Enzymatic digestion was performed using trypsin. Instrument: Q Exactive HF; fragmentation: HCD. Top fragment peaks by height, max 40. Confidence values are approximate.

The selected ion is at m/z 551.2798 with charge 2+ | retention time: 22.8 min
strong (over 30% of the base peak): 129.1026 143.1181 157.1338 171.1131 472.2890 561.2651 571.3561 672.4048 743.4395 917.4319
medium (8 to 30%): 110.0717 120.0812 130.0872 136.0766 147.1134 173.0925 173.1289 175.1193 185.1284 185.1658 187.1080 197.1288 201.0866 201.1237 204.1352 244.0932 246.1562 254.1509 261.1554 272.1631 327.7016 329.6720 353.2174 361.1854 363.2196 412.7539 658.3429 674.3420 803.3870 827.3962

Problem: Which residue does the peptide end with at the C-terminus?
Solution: R, that is, arginine.

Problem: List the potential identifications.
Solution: ALNEIAEDAR, 99%

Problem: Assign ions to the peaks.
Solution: {"175.1193": "y1+", "246.1562": "y2+", "361.1854": "y3+", "561.2651": "y5+", "674.3420": "y6+", "803.3870": "y7+", "917.4319": "y8+", "185.1284": "b2+", "157.1338": "a2+"}

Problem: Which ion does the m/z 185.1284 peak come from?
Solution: m/z 185.1284 is identified as b2+, representing the first 2 residues (AL), charge 1+.

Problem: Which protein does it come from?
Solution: Irgf1 protein (irgf1, A9JRC3), residues 378 to 387.

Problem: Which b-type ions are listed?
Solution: b2.